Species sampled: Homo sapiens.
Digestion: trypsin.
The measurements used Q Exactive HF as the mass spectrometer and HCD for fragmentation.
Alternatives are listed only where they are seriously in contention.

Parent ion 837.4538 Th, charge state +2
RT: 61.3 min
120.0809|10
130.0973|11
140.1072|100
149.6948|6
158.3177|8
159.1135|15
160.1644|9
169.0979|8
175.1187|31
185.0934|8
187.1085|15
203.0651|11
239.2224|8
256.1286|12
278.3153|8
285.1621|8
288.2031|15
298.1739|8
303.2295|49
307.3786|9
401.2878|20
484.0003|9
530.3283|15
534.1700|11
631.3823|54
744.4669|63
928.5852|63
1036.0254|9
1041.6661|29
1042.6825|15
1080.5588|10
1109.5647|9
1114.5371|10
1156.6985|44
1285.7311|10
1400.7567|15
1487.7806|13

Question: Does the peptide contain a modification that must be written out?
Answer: Yes, the following: propionylation on K8.

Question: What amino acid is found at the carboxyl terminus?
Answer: Arginine, written R.

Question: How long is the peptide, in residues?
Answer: Length: 14 residues.

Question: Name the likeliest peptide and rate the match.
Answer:
1. VSSDEDLK[Propionyl]LTELLR (high, 90%)

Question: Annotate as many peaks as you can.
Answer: a2+ 159.11, b2-H2O+ 169.10, y1+ 175.12, b2+ 187.11, internal SD 203.07, b3-H2O+ 256.13, y2+ 288.20, y3+ 401.29, y4+ 530.33, y5+ 631.38, y6+ 744.47, y7+ 928.59, y8+ 1041.67, y9+ 1156.70, y10+ 1285.73, y11+ 1400.76, y12+ 1487.78